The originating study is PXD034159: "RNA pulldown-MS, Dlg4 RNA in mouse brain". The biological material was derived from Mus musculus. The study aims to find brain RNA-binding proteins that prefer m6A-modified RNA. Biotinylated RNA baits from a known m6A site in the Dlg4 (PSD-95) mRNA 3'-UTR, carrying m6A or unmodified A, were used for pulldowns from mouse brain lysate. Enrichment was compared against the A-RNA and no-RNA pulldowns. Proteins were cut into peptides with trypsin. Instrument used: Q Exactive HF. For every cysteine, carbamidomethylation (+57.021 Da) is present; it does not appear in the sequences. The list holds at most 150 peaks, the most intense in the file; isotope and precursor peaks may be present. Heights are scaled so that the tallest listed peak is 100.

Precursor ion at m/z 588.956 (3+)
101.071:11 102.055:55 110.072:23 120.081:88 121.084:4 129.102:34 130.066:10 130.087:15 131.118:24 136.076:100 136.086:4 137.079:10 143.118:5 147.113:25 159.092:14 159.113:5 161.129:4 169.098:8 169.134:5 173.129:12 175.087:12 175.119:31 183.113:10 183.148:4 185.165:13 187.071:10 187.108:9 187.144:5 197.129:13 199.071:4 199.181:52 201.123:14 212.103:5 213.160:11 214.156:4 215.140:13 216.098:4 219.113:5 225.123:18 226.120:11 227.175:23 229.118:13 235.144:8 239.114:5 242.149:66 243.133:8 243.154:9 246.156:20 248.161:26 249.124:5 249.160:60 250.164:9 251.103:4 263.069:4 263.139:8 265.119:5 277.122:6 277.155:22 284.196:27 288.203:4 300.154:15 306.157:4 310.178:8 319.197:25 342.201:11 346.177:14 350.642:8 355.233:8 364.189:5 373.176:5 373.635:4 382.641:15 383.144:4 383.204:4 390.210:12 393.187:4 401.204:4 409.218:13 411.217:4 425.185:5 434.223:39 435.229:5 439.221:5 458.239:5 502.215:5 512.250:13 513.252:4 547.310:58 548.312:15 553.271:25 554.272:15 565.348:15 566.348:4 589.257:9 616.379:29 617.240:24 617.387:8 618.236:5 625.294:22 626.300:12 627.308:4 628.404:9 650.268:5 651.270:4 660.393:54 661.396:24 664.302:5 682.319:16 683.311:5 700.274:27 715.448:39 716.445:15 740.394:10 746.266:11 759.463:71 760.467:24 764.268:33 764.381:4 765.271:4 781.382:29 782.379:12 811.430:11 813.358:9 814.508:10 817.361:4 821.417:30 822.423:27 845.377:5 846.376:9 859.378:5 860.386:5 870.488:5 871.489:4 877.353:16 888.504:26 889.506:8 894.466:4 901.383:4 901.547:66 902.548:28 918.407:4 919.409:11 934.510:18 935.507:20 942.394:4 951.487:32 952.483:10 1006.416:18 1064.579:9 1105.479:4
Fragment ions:
m/z 147.11: y1 +K
m/z 248.16: y2 +T
m/z 319.20: y3 +A
m/z 434.22: y4 +D
m/z 547.31: y5 +L
m/z 660.39: y6 +L
m/z 759.46: y7 +V
m/z 888.50: y8 +E
m/z 373.18: b3 +DKE
m/z 502.22: b4 +E
m/z 617.24: b5 +D
m/z 764.27: b6 +M[Oxidation]
m/z 382.64: b6++
m/z 877.35: b7 +L
m/z 1105.48: b9 +EV
m/z 129.10: y1-H2O
m/z 130.09: y1-NH3
m/z 870.49: y8-H2O
m/z 226.12: b2-H2O
m/z 700.27: b6-CH4SO
m/z 746.27: b6-H2O
m/z 373.64: b6-H2O++
m/z 813.36: b7-CH4SO
m/z 300.15: internal-LDA
m/z 342.20: internal-LEV
m/z 401.20: internal-LDAT
m/z 102.06: imm E
m/z 383.14: b6++ 13C
m/z 435.23: y4 13C
m/z 548.31: y5 13C
m/z 661.40: y6 13C
m/z 760.47: y7 13C
m/z 765.27: b6 13C
m/z 871.49: y8-H2O 13C
m/z 889.51: y8 13C
Hits:
#1 DKEEDM[Oxidation]LEVLLDATK, probability 99%
Formula: C74H125N17O30S
Calculated mass: 1763.8499 Da
Cleavages seen: 12 of 14
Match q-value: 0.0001
Measured neutral mass: 1763.846 Da
Likely co-fragmented peptide: LLGLGVTDFSR [z=2] - y1 175.12, b2 227.18, b3 284.20, y3 409.22, y5 625.29, y7 781.38, y8 894.47, y9 951.49, y10 1064.58